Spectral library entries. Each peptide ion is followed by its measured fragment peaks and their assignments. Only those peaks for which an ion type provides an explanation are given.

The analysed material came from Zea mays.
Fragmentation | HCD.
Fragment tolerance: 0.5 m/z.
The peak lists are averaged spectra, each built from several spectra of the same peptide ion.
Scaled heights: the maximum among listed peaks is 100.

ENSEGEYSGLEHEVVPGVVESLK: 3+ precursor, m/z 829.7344
	129.26/28 [y_1-H2O]
	136.06/28 [imm. Y]
	147.11/27 [y_1]
	226.15/40 [b_2-H2O]
	244.13/17 [b_2]
	313.15/42 [b_3-H2O]
	347.32/22 [y_3]
	415.04/38 [y_8++]
	476.30/21 [y_4]
	575.43/23 [y_5]
	647.13/28 [y_12++]
	731.59/19 [y_7 or b_13++]
	796.64/29 [y_15++]
	840.15/45 [y_16++]
	921.72/79 [y_17++]
	927.66/35 [y_9]
	1014.80/100 [y_19++]
	1026.68/25 [y_10]
	1079.27/17 [y_20++]
	1122.78/40 [y_21++]
	1155.73/28 [y_11]
	1156.86/15 [y_11 iso1]
	1292.82/18 [y_12]
Confidence: almost certain